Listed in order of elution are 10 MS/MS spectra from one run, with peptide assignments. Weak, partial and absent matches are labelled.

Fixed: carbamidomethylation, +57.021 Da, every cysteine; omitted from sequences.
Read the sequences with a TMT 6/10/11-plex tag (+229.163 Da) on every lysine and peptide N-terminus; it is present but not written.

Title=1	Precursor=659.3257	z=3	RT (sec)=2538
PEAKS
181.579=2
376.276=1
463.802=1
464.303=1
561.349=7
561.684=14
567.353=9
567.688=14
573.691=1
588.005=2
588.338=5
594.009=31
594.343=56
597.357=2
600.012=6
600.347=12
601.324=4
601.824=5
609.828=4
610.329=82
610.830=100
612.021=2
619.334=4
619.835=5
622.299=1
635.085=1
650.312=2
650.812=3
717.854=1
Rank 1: NRKS[Phospho]S[Phospho]ELS[Phospho]K (0.65)
Annotated peaks:
mz,ion
376.28,y1
463.80,b4-H3PO4^2
464.30,b4-H3PO4^2 13C

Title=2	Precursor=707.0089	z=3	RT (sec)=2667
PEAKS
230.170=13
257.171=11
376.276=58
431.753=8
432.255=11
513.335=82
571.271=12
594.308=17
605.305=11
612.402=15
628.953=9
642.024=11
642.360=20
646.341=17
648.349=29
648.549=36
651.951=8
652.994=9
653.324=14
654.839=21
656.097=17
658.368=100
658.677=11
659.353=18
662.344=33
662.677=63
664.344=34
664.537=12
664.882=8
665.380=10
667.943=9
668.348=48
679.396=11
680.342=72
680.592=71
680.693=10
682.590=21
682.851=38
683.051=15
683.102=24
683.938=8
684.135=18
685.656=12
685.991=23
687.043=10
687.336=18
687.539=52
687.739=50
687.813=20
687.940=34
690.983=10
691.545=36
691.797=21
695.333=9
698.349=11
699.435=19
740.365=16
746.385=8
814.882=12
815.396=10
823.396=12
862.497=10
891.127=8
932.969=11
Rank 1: ESVNSS[Phospho]SQ[Deamidated]QYSVHK (0.40); ESVNSS[Phospho]SQQ[Deamidated]YSVHK (0.35)
Annotated peaks, assuming the first:
mz,ion
230.17,tag ion
257.17,y2^2
376.28,y1
431.75,y5^2
513.34,y2
612.40,y3
659.35,b4
699.44,y4
746.39,b5
862.50,y5

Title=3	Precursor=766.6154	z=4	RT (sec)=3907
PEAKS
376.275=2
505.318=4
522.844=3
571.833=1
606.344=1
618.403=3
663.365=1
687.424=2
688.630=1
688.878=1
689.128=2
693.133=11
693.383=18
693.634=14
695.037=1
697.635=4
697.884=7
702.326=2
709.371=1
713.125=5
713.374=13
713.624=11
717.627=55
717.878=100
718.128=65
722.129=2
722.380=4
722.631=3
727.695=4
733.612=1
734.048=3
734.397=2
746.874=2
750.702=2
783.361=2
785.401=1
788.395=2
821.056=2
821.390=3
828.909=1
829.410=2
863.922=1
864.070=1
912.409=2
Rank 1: ENNDS[Phospho]SIQSIRSNS[Phospho]KS[Phospho]IEK (0.35); ENNDSS[Phospho]IQSIRSNS[Phospho]KS[Phospho]IEK (0.25); ENNDSSIQSIRS[Phospho]NS[Phospho]KS[Phospho]IEK (0.15); ENNDSSIQS[Phospho]IRSNS[Phospho]KS[Phospho]IEK (0.05)
These differ only in where the modification sits.
Annotated peaks, assuming the first:
mz,ion
376.28,y1
505.32,y2
522.84,y5-H3PO4^2
571.83,y5^2
606.34,y6-H3PO4^2
618.40,y3
663.37,y7-H3PO4^2
687.42,y4-H3PO4
702.33,b4
785.40,y4
828.91,b13-H3PO4^2
829.41,b13-H3PO4^2 13C
912.41,b14-H3PO4^2

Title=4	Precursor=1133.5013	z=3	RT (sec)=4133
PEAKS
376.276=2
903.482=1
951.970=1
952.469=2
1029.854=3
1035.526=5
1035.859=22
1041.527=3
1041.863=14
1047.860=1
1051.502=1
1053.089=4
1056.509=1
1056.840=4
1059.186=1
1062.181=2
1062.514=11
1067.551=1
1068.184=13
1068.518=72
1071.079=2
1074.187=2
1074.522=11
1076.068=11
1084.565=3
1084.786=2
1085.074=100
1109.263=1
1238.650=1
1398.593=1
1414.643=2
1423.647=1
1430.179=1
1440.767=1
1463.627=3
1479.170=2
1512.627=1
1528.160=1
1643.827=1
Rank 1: DIS[Phospho]LSRNENSIHNIS[Phospho]ENS[Phospho]YQHDK (0.15); DISLS[Phospho]RNENSIHNIS[Phospho]ENS[Phospho]YQHDK (0.15); DISLSRNENS[Phospho]IHNIS[Phospho]ENS[Phospho]YQHDK (0.10)
These differ only in where the modification sits.
Annotated peaks, assuming the first:
mz,ion
376.28,y1
951.97,b14^2
952.47,b14^2 13C
1398.59,y9-H3PO4
1440.77,b11-H3PO4

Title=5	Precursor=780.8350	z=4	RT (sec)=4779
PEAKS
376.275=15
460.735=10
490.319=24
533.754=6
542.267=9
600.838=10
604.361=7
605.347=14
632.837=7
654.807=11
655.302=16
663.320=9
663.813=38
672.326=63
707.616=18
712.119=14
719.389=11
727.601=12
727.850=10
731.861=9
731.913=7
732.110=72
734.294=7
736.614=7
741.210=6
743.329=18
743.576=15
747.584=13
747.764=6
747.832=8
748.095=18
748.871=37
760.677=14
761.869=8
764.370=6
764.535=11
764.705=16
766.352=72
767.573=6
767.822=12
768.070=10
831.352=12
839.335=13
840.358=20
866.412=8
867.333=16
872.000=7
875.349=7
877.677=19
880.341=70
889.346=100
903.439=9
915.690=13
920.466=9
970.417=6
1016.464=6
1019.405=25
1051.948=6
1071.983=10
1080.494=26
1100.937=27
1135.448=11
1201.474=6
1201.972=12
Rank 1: NFHEFS[Phospho]SHDS[Phospho]TVPYYSNNN[Deamidated]NK (0.25); NFHEFS[Phospho]SHDS[Phospho]TVPYYSNN[Deamidated]NNK (0.10)
Annotated peaks, assuming the first:
mz,ion
376.28,y1
460.74,y6^2
490.32,y2
533.75,y7-NH3^2
542.27,y7^2
605.35,y3
663.32,y9-H2O^2
663.81,y9-NH3^2
672.33,y9^2
719.39,y4
734.29,b15^3
839.34,b18^3
840.36,b12-H3PO4^2
877.68,b19^3
880.34,b12-H2O^2
889.35,b12^2
903.44,y6-NH3
915.69,b20^3
920.47,y6
970.42,b14-H3PO4^2
1019.41,b14^2
1051.95,b15-H3PO4^2
1100.94,b15^2
1135.45,b16-H2O^2
1201.47,b17^2
1201.97,b17^2 13C

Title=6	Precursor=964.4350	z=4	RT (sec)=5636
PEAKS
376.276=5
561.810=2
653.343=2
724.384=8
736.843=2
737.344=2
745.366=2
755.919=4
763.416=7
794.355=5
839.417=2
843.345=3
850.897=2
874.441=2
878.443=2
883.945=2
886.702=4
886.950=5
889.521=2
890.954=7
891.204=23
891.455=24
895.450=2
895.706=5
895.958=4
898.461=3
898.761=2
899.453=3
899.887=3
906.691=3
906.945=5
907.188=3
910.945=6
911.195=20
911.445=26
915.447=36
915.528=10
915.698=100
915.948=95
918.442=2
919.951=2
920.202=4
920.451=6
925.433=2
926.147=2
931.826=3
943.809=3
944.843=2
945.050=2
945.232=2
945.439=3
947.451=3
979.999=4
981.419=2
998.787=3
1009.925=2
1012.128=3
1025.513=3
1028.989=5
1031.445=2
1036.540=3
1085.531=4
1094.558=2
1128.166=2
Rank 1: HLEDLERS[Phospho]NS[Phospho]DIYSES[Phospho]QKFDNASDK (0.70); HLEDLERS[Phospho]NS[Phospho]DIYS[Phospho]ESQKFDNASDK (0.15)
These differ only in where the modification sits.
Annotated peaks, assuming the first:
mz,ion
376.28,y1
561.81,b7^2
653.34,b9-H3PO4^2
724.38,b4
736.84,b10-H3PO4^2
737.34,b10-H3PO4^2 13C
755.92,y9^2
763.42,y5
794.36,b11-H3PO4^2
839.42,y10^2
843.35,b11^2
850.90,b12-H3PO4^2
878.44,y6
898.46,y12-H3PO4^2
899.89,b12^2
947.45,y12^2
980.00,y13-H3PO4^2
981.42,b13^2
1025.51,y7
1028.99,y13^2
1031.45,b20^3
1036.54,y14-H3PO4^2
1085.53,y14^2

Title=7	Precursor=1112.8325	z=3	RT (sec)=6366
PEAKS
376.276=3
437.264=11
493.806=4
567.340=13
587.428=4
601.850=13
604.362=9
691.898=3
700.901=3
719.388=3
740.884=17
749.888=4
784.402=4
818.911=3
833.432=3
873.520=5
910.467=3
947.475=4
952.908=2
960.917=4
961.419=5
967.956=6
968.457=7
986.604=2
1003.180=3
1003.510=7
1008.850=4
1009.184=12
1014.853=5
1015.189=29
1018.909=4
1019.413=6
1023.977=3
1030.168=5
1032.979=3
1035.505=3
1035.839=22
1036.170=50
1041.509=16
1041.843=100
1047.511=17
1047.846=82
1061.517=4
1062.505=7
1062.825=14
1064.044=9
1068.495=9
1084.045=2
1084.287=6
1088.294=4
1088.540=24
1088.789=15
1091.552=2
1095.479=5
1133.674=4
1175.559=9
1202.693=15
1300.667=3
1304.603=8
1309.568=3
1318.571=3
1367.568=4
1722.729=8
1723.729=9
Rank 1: KGNDLFS[Phospho]PTS[Phospho]SS[Phospho]IENNNNDNNK (0.40); KGNDLFS[Phospho]PTS[Phospho]S[Phospho]SIENNNNDNNK (0.40); KGNDLFS[Phospho]PT[Phospho]SSS[Phospho]IENNNNDNNK (0.10); KGNDLFS[Phospho]PT[Phospho]SS[Phospho]SIENNNNDNNK (0.05)
These differ only in where the modification sits.
Annotated peaks, assuming the first:
mz,ion
376.28,y1
437.26,b4^2
493.81,b5^2
567.34,b6^2
587.43,b1
601.85,b7-H3PO4^2
604.36,y3
700.90,b9-H3PO4^2
719.39,y4
740.88,b9-H2O^2
749.89,b9^2
784.40,b10-H3PO4^2
833.43,y5
873.52,b4
947.48,y6
967.96,b13-H3PO4^2
968.46,b13-H3PO4^2 13C
986.60,b5
1018.91,y15^2
1019.41,y15^2 13C
1061.52,y7
1133.67,b6
1175.56,y8
1202.69,b7-H3PO4
1300.67,b7
1304.60,y9

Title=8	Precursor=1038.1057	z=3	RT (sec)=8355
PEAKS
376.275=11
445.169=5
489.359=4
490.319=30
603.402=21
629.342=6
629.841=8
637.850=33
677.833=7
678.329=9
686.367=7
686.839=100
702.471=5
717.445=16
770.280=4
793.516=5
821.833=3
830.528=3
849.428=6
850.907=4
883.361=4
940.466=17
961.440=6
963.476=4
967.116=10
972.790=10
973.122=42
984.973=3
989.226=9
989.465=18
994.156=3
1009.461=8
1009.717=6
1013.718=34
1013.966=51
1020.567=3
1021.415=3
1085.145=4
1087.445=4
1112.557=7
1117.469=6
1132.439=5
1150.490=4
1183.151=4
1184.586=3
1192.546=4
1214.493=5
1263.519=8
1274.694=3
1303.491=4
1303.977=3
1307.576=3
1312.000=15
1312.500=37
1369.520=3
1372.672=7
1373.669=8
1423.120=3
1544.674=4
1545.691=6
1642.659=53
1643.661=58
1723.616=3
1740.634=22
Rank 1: NNDIYNNDDS[Phospho]S[Phospho]VPYS[Phospho]DLNINK (0.98)
Annotated peaks:
mz,ion
376.28,y1
490.32,y2
603.40,y3
637.85,y9-H3PO4^2
677.83,y9-H2O^2
678.33,y9-NH3^2
686.37,b4
686.84,y9^2
717.45,y4
770.28,internal-PYS[Phospho]DLN
830.53,y5
849.43,b5
963.48,b6
1112.56,y7
1132.44,y16^2
1192.55,b8
1274.69,y9-H3PO4
1307.58,b9
1372.67,y9
1373.67,y9 13C
1642.66,b12-H3PO4
1643.66,b12-H3PO4 13C
1723.62,b12-NH3
1740.63,b12

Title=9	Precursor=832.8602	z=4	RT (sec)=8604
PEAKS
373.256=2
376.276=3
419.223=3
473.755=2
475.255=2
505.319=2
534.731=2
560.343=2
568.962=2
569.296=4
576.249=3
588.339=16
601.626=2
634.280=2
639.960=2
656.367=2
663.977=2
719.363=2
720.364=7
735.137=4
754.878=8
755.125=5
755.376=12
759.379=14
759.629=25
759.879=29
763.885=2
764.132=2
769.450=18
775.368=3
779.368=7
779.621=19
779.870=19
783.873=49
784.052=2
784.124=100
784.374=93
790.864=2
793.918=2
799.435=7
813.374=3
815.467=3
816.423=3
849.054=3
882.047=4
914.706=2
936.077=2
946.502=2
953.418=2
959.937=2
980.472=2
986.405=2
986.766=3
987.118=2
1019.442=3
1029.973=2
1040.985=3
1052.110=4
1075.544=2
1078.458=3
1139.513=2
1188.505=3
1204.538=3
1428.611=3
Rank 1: MNIPNFES[Phospho]ADT[Phospho]LKT[Phospho]DES[Phospho]FHVVR (0.85)
Annotated peaks:
mz,ion
373.26,y3
475.26,b2
534.73,y8^2
560.34,a3
576.25,y9-H3PO4^2
588.34,b3
634.28,y12^3
754.88,y10-H3PO4^2
755.38,y10-H3PO4^2 13C
799.44,b5
946.50,b6
953.42,y7
1052.11,b21^3
1075.54,b7
1078.46,y15-H3PO4^2
1139.51,b15-H3PO4^2
1188.51,b15^2
1428.61,b10

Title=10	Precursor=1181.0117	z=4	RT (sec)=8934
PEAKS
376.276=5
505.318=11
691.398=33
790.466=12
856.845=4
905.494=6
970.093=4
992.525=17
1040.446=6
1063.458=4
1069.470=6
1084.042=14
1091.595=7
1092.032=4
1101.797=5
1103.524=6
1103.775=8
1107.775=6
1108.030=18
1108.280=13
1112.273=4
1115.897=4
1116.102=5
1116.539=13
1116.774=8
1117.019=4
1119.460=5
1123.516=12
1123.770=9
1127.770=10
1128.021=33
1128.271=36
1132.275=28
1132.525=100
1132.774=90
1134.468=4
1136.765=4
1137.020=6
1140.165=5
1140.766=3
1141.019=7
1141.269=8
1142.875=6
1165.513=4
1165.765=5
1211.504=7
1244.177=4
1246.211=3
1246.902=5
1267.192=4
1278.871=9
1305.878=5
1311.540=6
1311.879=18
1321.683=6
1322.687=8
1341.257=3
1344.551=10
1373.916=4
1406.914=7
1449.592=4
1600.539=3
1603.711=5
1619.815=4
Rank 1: ENRM[Oxidation]SFENS[Phospho]YETFFEKES[Phospho]DIS[Phospho]DTEVSDVWEK (0.20); ENRM[Oxidation]S[Phospho]FENSYETFFEKES[Phospho]DIS[Phospho]DTEVSDVWEK (0.15); ENRM[Oxidation]SFENS[Phospho]YET[Phospho]FFEKESDIS[Phospho]DTEVSDVWEK (0.10); ENRM[Oxidation]S[Phospho]FENSYET[Phospho]FFEKESDIS[Phospho]DTEVSDVWEK (0.05)
These differ only in where the modification sits.
Annotated peaks, assuming the first:
mz,ion
376.28,y1
505.32,y2
691.40,y3
790.47,y4
856.85,b11^2
905.49,y5
992.53,y6
1091.60,y7
1321.68,y9
1322.69,y9 13C
1603.71,y11

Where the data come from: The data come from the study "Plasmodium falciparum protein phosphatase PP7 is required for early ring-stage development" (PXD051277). The sample analysed here came from Plasmodium falciparum 3D7. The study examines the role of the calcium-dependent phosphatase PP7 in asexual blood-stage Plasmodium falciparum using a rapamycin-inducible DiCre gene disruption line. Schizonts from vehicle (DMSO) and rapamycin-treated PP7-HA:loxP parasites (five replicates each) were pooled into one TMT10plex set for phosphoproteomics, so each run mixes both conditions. Conditions of this sample: strain: 3D7 DiCre PP7-HA:loxP; material: schizonts (saponin-lysed parasite pellet); medium: RPMI 1640 with Albumax II in human erythrocytes; extract: SMOAC phosphopeptide enrichment, basic reversed-phase fractionation; tmt channels: vehicle (DMSO) vs rapamycin-induced PP7 disruption, 5 each; fraction: fraction 4. Digested with trypsin. Acquisition: CID on Orbitrap Eclipse.